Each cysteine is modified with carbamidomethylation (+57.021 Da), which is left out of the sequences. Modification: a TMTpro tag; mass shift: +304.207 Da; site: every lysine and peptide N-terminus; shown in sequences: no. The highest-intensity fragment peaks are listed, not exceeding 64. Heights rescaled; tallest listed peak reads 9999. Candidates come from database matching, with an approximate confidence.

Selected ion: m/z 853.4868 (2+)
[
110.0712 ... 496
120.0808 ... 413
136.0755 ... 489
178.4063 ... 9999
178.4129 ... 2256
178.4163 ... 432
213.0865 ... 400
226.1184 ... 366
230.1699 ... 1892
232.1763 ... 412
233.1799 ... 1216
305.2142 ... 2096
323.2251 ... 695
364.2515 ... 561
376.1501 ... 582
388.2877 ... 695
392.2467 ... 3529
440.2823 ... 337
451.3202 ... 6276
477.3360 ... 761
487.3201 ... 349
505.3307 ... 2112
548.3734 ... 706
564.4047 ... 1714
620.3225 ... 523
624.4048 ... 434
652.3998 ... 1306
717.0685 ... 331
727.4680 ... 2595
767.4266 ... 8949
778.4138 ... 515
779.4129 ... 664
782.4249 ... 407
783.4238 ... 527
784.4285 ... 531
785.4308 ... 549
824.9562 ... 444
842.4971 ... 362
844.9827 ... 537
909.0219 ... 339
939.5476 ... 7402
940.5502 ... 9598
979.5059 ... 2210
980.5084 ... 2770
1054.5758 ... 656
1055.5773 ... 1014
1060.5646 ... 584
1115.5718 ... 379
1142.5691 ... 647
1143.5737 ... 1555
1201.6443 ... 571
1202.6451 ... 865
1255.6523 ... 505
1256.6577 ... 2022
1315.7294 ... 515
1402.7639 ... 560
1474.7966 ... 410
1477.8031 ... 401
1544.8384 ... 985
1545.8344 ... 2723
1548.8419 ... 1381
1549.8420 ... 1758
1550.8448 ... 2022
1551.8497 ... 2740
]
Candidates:
  SIFDPDYIK, 99%
Elemental formula: C68[13C]14H126N12[15N]4O22; Share of listed intensity explained: 44%; Bonds covered: 8 of 8; Protein: Rho GTPase-activating protein 29 (ARHGAP29, Q52LW3); Position in protein: 38-46; Measured neutral mass: 1704.959 Da
Assigned peaks:
[
110.0712 ... 496 <?>
120.0808 ... 413 <imm(F)>
136.0755 ... 489 <imm(Y)>
178.4063 ... 9999 <?>
178.4129 ... 2256 <?>
178.4163 ... 432 <?>
213.0865 ... 400 <int(DP)>
226.1184 ... 366 <?>
230.1699 ... 1892 <?>
232.1763 ... 412 <?>
233.1799 ... 1216 <?>
305.2142 ... 2096 <cleaved tag>
323.2251 ... 695 <?>
364.2515 ... 561 <a1>
376.1501 ... 582 <int(PDY)>
388.2877 ... 695 <?>
392.2467 ... 3529 <b1>
440.2823 ... 337 <?>
451.3202 ... 6276 <y1>
477.3360 ... 761 <a2>
487.3201 ... 349 <b2-H2O>
505.3307 ... 2112 <b2>
548.3734 ... 706 <?>
564.4047 ... 1714 <y2>
620.3225 ... 523 <?>
624.4048 ... 434 <a3>
652.3998 ... 1306 <b3>
717.0685 ... 331 <?>
727.4680 ... 2595 <y3>
767.4266 ... 8949 <b4>
778.4138 ... 515 <?>
779.4129 ... 664 <?>
782.4249 ... 407 <?>
783.4238 ... 527 <?>
784.4285 ... 531 <?>
785.4308 ... 549 <?>
824.9562 ... 444 <?>
842.4971 ... 362 <y4>
844.9827 ... 537 <?>
909.0219 ... 339 <?>
939.5476 ... 7402 <y5>
940.5502 ... 9598 <?>
979.5059 ... 2210 <b6>
980.5084 ... 2770 <?>
1054.5758 ... 656 <y6>
1055.5773 ... 1014 <?>
1060.5646 ... 584 <?>
1115.5718 ... 379 <?>
1142.5691 ... 647 <b7>
1143.5737 ... 1555 <?>
1201.6443 ... 571 <y7>
1202.6451 ... 865 <?>
1255.6523 ... 505 <b8>
1256.6577 ... 2022 <?>
1315.7294 ... 515 <?>
1402.7639 ... 560 <?>
1474.7966 ... 410 <?>
1477.8031 ... 401 <?>
1544.8384 ... 985 <?>
1545.8344 ... 2723 <?>
1548.8419 ... 1381 <?>
1549.8420 ... 1758 <?>
1550.8448 ... 2022 <?>
1551.8497 ... 2740 <?>
]

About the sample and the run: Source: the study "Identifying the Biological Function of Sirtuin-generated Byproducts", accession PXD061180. Biological source: Homo sapiens. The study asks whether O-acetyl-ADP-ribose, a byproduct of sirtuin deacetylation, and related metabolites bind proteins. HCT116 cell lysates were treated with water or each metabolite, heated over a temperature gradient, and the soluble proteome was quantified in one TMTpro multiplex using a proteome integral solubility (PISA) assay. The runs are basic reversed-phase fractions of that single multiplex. The sample: strain: HCT116; material: cell lysate; extract: soluble fraction after 48-58 °C heat gradient; multiplexed treatments: water control, O-acetyl-ADP-ribose, ADP-ribose, nicotinamide, NAD, AMP (1 mM each). The digest was prepared with trypsin. Instrument: Orbitrap Fusion Lumos (fragmentation by HCD).